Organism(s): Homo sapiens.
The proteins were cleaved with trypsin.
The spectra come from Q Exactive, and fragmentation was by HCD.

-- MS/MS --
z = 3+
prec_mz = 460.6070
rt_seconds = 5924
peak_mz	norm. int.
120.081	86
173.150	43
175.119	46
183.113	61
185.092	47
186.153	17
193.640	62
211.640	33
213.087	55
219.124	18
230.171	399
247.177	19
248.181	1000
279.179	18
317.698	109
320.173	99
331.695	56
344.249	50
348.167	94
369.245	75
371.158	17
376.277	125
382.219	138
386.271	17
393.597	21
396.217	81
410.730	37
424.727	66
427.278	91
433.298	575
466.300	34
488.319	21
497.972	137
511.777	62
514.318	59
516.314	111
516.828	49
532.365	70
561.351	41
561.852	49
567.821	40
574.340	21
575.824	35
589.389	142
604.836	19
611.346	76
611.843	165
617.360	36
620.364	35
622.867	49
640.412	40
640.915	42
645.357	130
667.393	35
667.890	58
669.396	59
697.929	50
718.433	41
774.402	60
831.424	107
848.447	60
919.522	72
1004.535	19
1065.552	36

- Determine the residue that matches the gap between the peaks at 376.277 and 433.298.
  Gap: 57.021 | Match: glycine (G) | Residue mass: 57.021

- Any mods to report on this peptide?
  Yes, report a TMT 6/10/11-plex tag on the N-terminus and a TMT 6/10/11-plex tag on K8.

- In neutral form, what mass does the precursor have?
  The neutral mass is 1378.799 Da, from (m/z − 1.00728) × 3.

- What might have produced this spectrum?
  {"[TMT6plex]-RFEEGVGK[TMT6plex]": 0.99}

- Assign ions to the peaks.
  376.277 [y1], 433.298 [y2], 532.365 [y3], 589.389 [y4], 718.433 [y5], 386.271 [b1], 193.640 [b1^2], 331.695 [b3^2], 396.217 [b4^2], 848.447 [b5], 424.727 [b5^2], 1004.535 [b7], 516.314 [b2-17], 645.357 [b3-17], 774.402 [b4-17], 831.424 [b5-17], 120.081 [Imm-F], 230.171 [cleaved tag]

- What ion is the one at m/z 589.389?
  m/z 589.389 is identified as y4, representing the last 4 residues (GVGK), charge 1+.

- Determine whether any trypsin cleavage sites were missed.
  Yes, 1: after R1.

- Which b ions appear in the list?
  b1, b3, b4, b5 and b7.

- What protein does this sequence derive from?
  Exocyst complex component 8 (EXOC8, Q8IYI6), residues 692 to 699.